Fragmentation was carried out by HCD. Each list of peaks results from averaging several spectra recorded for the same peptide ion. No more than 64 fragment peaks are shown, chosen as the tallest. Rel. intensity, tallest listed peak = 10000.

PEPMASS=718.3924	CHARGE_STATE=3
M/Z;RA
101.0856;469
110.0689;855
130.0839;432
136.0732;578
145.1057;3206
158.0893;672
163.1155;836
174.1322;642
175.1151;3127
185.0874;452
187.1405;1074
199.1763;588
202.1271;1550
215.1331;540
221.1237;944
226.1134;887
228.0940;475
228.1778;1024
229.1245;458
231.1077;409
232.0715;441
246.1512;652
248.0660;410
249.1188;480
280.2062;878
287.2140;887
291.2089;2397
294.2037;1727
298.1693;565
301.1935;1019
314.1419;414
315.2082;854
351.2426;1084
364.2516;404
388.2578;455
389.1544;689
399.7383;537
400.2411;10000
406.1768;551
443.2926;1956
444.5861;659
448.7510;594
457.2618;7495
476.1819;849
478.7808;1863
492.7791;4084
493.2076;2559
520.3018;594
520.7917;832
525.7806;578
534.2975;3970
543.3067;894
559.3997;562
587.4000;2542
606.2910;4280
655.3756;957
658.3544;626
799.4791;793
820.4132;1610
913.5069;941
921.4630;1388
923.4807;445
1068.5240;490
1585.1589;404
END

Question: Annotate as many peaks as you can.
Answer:
m/z 175.1151: y1+ +R
m/z 246.1512: y2+ +A
m/z 406.1768: y3+ +C[Carbamidomethyl]
m/z 493.2076: y4+ +S
m/z 606.2910: y5+ +I
m/z 820.4132: y7+ +TI
m/z 921.4630: y8+ +T
m/z 1068.5240: y9+ +F
m/z 202.1271: b1+ +[iTRAQ4plex]-G
m/z 315.2082: b2+ +I
m/z 587.4000: b3+ +K[iTRAQ4plex]
m/z 294.2037: b3++
m/z 799.4791: b5+ +PD
m/z 400.2411: b5++
m/z 913.5069: b6+ +N
m/z 457.2618: b6++
m/z 492.7791: b7++ +A
m/z 543.3067: b8++ +T
m/z 158.0893: y1-NH3+
m/z 229.1245: y2-NH3+
m/z 389.1544: y3-NH3+
m/z 476.1819: y4-NH3+
m/z 448.7510: b6-NH3++
m/z 534.2975: b8-H2O++
m/z 658.3544: b10-H2O++
m/z 174.1322: a1+
m/z 287.2140: a2+
m/z 559.3997: a3+
m/z 187.1405: internal TI-CO
m/z 215.1331: internal TI
m/z 221.1237: internal TF-CO
m/z 231.1077: internal TF-H2O
m/z 232.0715: internal C[Carbamidomethyl]A
m/z 248.0660: internal SC[Carbamidomethyl]
m/z 249.1188: internal TF
m/z 145.1057: intact tag

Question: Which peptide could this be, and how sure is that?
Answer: [iTRAQ4plex]-GIK[iTRAQ4plex]PDNATFTTIISC[Carbamidomethyl]AR (99%)

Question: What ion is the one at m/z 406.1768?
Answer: The signal at m/z 406.1768 is annotated y3+: the last 3 residues (CAR), charge 1+.

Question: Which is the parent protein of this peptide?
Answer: Pentatricopeptide repeat-containing protein At4g16390, chloroplastic (P67, Q8GWE0), residues 205 to 221.